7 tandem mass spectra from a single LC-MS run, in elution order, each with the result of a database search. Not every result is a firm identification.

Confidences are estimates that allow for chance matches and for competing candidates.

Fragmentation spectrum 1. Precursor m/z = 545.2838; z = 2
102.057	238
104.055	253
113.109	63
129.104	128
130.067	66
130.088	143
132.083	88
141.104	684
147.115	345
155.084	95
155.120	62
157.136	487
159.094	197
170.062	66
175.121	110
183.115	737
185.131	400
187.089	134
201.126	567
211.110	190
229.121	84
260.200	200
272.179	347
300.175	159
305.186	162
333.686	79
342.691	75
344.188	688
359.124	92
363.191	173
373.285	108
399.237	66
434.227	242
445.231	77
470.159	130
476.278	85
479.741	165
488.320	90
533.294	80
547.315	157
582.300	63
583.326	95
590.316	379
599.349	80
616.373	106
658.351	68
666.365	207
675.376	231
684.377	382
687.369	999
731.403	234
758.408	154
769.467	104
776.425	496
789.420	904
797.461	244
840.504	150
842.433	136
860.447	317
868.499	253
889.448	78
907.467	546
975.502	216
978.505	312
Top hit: EVEDQDLLK isolated at M+1 (confident, 99%)
Mods: none | Observed mass: 1088.553 Da (M+1 peak)
Peak identities:
102.057	238	a1
104.055	253	none
113.109	63	none
129.104	128	y1-H2O
130.067	66	none
130.088	143	y1-NH3
132.083	88	none
141.104	684	none
147.115	345	y1
155.084	95	none
155.120	62	none
157.136	487	none
159.094	197	none
170.062	66	none
175.121	110	none
183.115	737	none
185.131	400	none
187.089	134	none
201.126	567	a2
211.110	190	b2-H2O
229.121	84	b2
260.200	200	y2
272.179	347	none
300.175	159	y5-NH3++
305.186	162	none
333.686	79	none
342.691	75	none
344.188	688	none
359.124	92	none
363.191	173	none
373.285	108	y3
399.237	66	none
434.227	242	none
445.231	77	none
470.159	130	none
476.278	85	none
479.741	165	none
488.320	90	none
533.294	80	none
547.315	157	none
582.300	63	none
583.326	95	none
590.316	379	none
599.349	80	y5-NH3
616.373	106	y5
658.351	68	none
666.365	207	none
675.376	231	none
684.377	382	none
687.369	999	none
731.403	234	y6
758.408	154	none
769.467	104	none
776.425	496	none
789.420	904	none
797.461	244	none
840.504	150	none
842.433	136	y7-H2O
860.447	317	y7
868.499	253	none
889.448	78	none
907.467	546	none
975.502	216	none
978.505	312	none

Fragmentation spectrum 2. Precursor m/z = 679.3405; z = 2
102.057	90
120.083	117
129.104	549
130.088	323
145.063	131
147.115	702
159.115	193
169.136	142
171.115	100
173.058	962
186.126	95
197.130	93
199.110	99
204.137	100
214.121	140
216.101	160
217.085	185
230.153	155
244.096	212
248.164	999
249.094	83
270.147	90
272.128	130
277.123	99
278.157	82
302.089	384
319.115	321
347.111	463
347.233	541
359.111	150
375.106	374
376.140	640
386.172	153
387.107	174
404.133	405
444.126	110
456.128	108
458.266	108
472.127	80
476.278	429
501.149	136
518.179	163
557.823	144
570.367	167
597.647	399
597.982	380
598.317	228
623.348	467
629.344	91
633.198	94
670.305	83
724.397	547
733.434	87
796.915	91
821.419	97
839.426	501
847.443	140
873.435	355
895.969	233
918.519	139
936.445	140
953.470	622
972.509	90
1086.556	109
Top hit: (carb)-EVNVGSMAHSVGK (probable, 90%)
Mods: carbamylation on the N-terminus | Error: +15.3 ppm | Observed mass: 1356.666 Da
Peak identities:
102.057	90	immonium E
120.083	117	none
129.104	549	y1-H2O
130.088	323	y1-NH3
145.063	131	a1
147.115	702	y1
159.115	193	none
169.136	142	none
171.115	100	none
173.058	962	b1
186.126	95	y2-H2O
197.130	93	none
199.110	99	none
204.137	100	y2
214.121	140	none
216.101	160	none
217.085	185	none
230.153	155	none
244.096	212	none
248.164	999	none
249.094	83	none
270.147	90	none
272.128	130	b2
277.123	99	none
278.157	82	none
302.089	384	none
319.115	321	none
347.111	463	none
347.233	541	none
359.111	150	none
375.106	374	none
376.140	640	none
386.172	153	b3
387.107	174	none
404.133	405	none
444.126	110	none
456.128	108	none
458.266	108	none
472.127	80	none
476.278	429	none
501.149	136	none
518.179	163	none
557.823	144	none
570.367	167	none
597.647	399	none
597.982	380	none
598.317	228	none
623.348	467	none
629.344	91	none
633.198	94	none
670.305	83	none
724.397	547	none
733.434	87	none
796.915	91	none
821.419	97	none
839.426	501	none
847.443	140	none
873.435	355	y9
895.969	233	none
918.519	139	none
936.445	140	none
953.470	622	none
972.509	90	y10
1086.556	109	y11

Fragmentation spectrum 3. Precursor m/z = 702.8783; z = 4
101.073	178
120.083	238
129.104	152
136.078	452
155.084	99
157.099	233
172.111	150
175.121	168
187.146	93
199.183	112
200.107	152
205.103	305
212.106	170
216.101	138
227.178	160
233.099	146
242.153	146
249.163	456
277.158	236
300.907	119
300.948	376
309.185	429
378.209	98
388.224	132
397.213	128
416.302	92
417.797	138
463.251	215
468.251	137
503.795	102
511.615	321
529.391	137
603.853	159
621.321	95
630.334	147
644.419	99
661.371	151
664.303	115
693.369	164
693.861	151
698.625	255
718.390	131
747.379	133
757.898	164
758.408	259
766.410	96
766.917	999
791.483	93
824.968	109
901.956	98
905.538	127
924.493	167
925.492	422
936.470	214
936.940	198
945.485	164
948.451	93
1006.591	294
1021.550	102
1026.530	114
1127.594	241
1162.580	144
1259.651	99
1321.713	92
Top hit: QATIAKPTYSSQPNN(deam)TVTNFDILKR (probable, 95%)
Mods: deamidation on N15 | Error: +13.8 ppm | Observed mass: 2807.484 Da
Peak identities:
101.073	178	a1
120.083	238	immonium F
129.104	152	none
136.078	452	immonium Y
155.084	99	none
157.099	233	none
172.111	150	a2
175.121	168	y1
187.146	93	none
199.183	112	int. IL-CO
200.107	152	b2
205.103	305	none
212.106	170	int. PN
216.101	138	int. SQ
227.178	160	int. IL
233.099	146	none
242.153	146	none
249.163	456	none
277.158	236	none
300.907	119	none
300.948	376	none
309.185	429	none
378.209	98	none
388.224	132	none
397.213	128	b4-NH3
416.302	92	y3
417.797	138	none
463.251	215	none
468.251	137	b5-NH3
503.795	102	y8++
511.615	321	y13+++
529.391	137	y4
603.853	159	y10++
621.321	95	none
630.334	147	b12-NH3++
644.419	99	y5
661.371	151	y11++
664.303	115	int. PTYSSQ
693.369	164	none
693.861	151	none
698.625	255	precursor-NH3++++
718.390	131	y12++
747.379	133	none
757.898	164	y13-H2O++
758.408	259	y13-NH3++
766.410	96	none
766.917	999	y13++
791.483	93	y6
824.968	109	none
901.956	98	b17++
905.538	127	y7
924.493	167	none
925.492	422	none
936.470	214	none
936.940	198	none
945.485	164	none
948.451	93	none
1006.591	294	y8
1021.550	102	none
1026.530	114	none
1127.594	241	none
1162.580	144	none
1259.651	99	b12-NH3
1321.713	92	y11

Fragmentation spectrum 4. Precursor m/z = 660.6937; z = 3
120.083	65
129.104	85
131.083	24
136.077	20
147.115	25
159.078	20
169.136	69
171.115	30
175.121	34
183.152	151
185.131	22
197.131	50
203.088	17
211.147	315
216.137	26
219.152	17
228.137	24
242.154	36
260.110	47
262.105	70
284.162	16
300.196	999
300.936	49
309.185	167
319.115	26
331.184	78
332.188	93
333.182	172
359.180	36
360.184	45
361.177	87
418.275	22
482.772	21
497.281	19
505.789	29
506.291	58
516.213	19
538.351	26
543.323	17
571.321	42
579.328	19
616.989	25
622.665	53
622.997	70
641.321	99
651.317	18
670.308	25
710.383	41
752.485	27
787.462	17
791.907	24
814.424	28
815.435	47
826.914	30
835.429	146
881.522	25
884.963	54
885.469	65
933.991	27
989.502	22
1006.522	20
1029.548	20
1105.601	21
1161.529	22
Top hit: LPVSYFDKNQQGNILSR isolated at M+1 (probable, 90%)
Mods: none | Observed mass: 1979.059 Da (M+1 peak)
Peak identities:
120.083	65	immonium F
129.104	85	none
131.083	24	none
136.077	20	immonium Y
147.115	25	none
159.078	20	none
169.136	69	none
171.115	30	none
175.121	34	y1
183.152	151	a2
185.131	22	none
197.131	50	none
203.088	17	none
211.147	315	b2
216.137	26	none
219.152	17	none
228.137	24	none
242.154	36	none
260.110	47	none
262.105	70	none
284.162	16	int. PVS
300.196	999	none
300.936	49	none
309.185	167	none
319.115	26	none
331.184	78	none
332.188	93	none
333.182	172	none
359.180	36	none
360.184	45	none
361.177	87	none
418.275	22	none
482.772	21	none
497.281	19	none
505.789	29	none
506.291	58	none
516.213	19	none
538.351	26	none
543.323	17	none
571.321	42	none
579.328	19	y10++
616.989	25	none
622.665	53	y16+++
622.997	70	y16+++ M+1
641.321	99	none
651.317	18	none
670.308	25	none
710.383	41	y12++
752.485	27	none
787.462	17	y7
791.907	24	y13++
814.424	28	none
815.435	47	none
826.914	30	y14-NH3++
835.429	146	y14++
881.522	25	none
884.963	54	y15++
885.469	65	y15++ M+1
933.991	27	none
989.502	22	none
1006.522	20	none
1029.548	20	y9
1105.601	21	none
1161.529	22	none

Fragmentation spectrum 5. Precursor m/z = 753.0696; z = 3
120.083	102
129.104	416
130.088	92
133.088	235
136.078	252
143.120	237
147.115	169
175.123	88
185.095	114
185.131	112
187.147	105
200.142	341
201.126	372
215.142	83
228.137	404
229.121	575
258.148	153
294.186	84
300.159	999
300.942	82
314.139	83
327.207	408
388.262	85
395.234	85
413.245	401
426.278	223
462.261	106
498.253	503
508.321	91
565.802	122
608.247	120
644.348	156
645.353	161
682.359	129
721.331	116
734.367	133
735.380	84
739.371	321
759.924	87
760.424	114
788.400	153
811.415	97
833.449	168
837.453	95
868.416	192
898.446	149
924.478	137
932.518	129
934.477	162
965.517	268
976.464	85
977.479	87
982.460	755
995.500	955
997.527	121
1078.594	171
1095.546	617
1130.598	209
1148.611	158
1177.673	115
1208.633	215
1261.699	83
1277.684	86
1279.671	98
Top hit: IKQGGTAYDLTIPSEYMIQK isolated at M+1 (probable, 90%)
Mods: none | Observed mass: 2256.187 Da (M+1 peak)
Peak identities:
120.083	102	none
129.104	416	y1-H2O
130.088	92	y1-NH3
133.088	235	none
136.078	252	immonium Y
143.120	237	none
147.115	169	y1
175.123	88	none
185.095	114	none
185.131	112	none
187.147	105	none
200.142	341	none
201.126	372	none
215.142	83	none
228.137	404	none
229.121	575	none
258.148	153	y2-NH3
294.186	84	none
300.159	999	none
300.942	82	none
314.139	83	int. PSE
327.207	408	none
388.262	85	y3
395.234	85	none
413.245	401	none
426.278	223	none
462.261	106	none
498.253	503	y8++
508.321	91	none
565.802	122	b11-H2O++
608.247	120	int. PSEYM
644.348	156	none
645.353	161	none
682.359	129	none
721.331	116	int. PSEYMI
734.367	133	none
735.380	84	none
739.371	321	none
759.924	87	none
760.424	114	none
788.400	153	none
811.415	97	y6
833.449	168	none
837.453	95	none
868.416	192	none
898.446	149	y7
924.478	137	none
932.518	129	none
934.477	162	b9
965.517	268	none
976.464	85	none
977.479	87	none
982.460	755	none
995.500	955	y8
997.527	121	none
1078.594	171	none
1095.546	617	none
1130.598	209	b11-H2O
1148.611	158	b11
1177.673	115	none
1208.633	215	none
1261.699	83	b12
1277.684	86	none
1279.671	98	none

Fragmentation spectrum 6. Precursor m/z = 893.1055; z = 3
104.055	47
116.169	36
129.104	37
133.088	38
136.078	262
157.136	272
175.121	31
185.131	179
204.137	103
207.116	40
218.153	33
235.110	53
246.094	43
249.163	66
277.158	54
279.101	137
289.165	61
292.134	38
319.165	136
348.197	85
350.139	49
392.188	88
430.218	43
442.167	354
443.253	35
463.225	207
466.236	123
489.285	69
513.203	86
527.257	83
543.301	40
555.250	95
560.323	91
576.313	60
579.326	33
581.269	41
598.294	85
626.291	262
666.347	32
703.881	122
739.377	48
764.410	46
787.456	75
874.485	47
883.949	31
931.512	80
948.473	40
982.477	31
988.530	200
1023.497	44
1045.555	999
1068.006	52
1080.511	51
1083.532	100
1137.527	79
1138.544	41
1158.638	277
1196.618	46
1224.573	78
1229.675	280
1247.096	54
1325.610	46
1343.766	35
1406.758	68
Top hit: AIMNLGIHPNYQTSGGGSDANIFN(deam)GK (probable, 90%)
Mods: deamidation on N24 | Error: +12.9 ppm | Observed mass: 2676.295 Da
Peak identities:
104.055	47	immonium M
116.169	36	none
129.104	37	y1-H2O
133.088	38	none
136.078	262	immonium Y
157.136	272	a2
175.121	31	none
185.131	179	b2
204.137	103	y2
207.116	40	none
218.153	33	none
235.110	53	none
246.094	43	none
249.163	66	none
277.158	54	none
279.101	137	none
289.165	61	none
292.134	38	none
319.165	136	y3
348.197	85	none
350.139	49	none
392.188	88	none
430.218	43	b4
442.167	354	none
443.253	35	none
463.225	207	none
466.236	123	y4
489.285	69	none
513.203	86	none
527.257	83	none
543.301	40	b5
555.250	95	none
560.323	91	none
576.313	60	none
579.326	33	y5
581.269	41	none
598.294	85	none
626.291	262	none
666.347	32	none
703.881	122	none
739.377	48	none
764.410	46	y7
787.456	75	none
874.485	47	none
883.949	31	none
931.512	80	none
948.473	40	none
982.477	31	none
988.530	200	none
1023.497	44	y10
1045.555	999	none
1068.006	52	y21++
1080.511	51	y11
1083.532	100	none
1137.527	79	y12
1138.544	41	none
1158.638	277	none
1196.618	46	none
1224.573	78	y13
1229.675	280	none
1247.096	54	y24++
1325.610	46	y14
1343.766	35	none
1406.758	68	none

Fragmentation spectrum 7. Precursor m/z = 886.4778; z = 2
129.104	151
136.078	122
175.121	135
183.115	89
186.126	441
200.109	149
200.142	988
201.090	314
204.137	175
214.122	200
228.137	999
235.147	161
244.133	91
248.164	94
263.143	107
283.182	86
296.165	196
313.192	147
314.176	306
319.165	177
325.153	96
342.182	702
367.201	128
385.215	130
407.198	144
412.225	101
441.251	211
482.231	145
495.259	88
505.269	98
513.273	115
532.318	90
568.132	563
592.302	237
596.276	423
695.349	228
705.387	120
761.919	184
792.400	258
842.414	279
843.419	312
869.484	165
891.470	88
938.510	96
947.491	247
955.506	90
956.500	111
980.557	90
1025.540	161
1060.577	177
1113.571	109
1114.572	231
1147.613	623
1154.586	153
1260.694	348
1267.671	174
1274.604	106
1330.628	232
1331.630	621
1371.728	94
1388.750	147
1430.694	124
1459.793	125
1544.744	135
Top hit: PGKELENLVPDYLER (likely, 80%); else none of these (unlikely, 20%)
Observed mass: 1770.941 Da
Peak identities:
129.104	151	none
136.078	122	immonium Y
175.121	135	y1
183.115	89	none
186.126	441	none
200.109	149	none
200.142	988	none
201.090	314	none
204.137	175	none
214.122	200	none
228.137	999	none
235.147	161	none
244.133	91	none
248.164	94	none
263.143	107	none
283.182	86	b3
296.165	196	none
313.192	147	none
314.176	306	none
319.165	177	none
325.153	96	none
342.182	702	none
367.201	128	none
385.215	130	none
407.198	144	none
412.225	101	b4
441.251	211	b8++
482.231	145	none
495.259	88	none
505.269	98	none
513.273	115	none
532.318	90	none
568.132	563	none
592.302	237	none
596.276	423	none
695.349	228	y5
705.387	120	none
761.919	184	none
792.400	258	y6
842.414	279	none
843.419	312	none
869.484	165	none
891.470	88	y7
938.510	96	none
947.491	247	none
955.506	90	none
956.500	111	none
980.557	90	b9
1025.540	161	none
1060.577	177	b10-NH3
1113.571	109	none
1114.572	231	none
1147.613	623	none
1154.586	153	none
1260.694	348	none
1267.671	174	none
1274.604	106	none
1330.628	232	none
1331.630	621	none
1371.728	94	none
1388.750	147	none
1430.694	124	none
1459.793	125	none
1544.744	135	none

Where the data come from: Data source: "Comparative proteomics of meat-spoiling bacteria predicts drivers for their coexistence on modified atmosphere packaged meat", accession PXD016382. Sample details: material: bacterial cells; medium: meat simulation medium; time: exponential growth phase. Enzymatic digestion was performed using trypsin. Fragmentation was carried out by HCD, with Q Exactive HF-X as the instrument.